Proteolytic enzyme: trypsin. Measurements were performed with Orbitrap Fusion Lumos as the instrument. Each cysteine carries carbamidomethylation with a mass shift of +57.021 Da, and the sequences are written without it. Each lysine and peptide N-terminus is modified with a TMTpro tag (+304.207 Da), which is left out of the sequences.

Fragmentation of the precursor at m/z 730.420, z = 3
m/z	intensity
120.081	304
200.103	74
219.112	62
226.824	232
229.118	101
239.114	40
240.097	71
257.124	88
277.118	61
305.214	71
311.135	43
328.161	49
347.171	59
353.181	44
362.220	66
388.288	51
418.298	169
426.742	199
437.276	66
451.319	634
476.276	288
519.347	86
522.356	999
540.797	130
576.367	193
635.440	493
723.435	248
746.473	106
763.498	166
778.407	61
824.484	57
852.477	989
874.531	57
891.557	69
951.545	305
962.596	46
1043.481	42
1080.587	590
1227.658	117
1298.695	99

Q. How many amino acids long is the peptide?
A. The peptide has 14 residues.

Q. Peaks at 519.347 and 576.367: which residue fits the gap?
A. Observed 57.020, residue mass 57.021, matched to glycine (G).

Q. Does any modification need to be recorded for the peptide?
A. Nope.

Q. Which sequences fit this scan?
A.
* LTGFEVEFAQQLAK (confidence 0.99)

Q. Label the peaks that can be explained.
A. immonium F (120.081); int. AQ (200.103); int. FA (219.112); int. EV (229.118); int. QQ (257.124); int. FE (277.118); cleaved tag (305.214); int. AQQ (328.161); int. FAQ (347.171); b(1) (418.298); y(1) (451.319); b(2) (519.347); y(2) (522.356); b(3) (576.367); y(3) (635.440); b(4) (723.435); y(4)-NH3 (746.473); y(4) (763.498); a(5) (824.484); b(5) (852.477); y(5)-NH3 (874.531); y(5) (891.557); b(6) (951.545); y(6) (962.596); b(7) (1080.587); b(8) (1227.658); b(9) (1298.695)

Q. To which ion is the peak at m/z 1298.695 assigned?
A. The signal at m/z 1298.695 corresponds to b(9), namely the first 9 residues (LTGFEVEFA), charge 1+.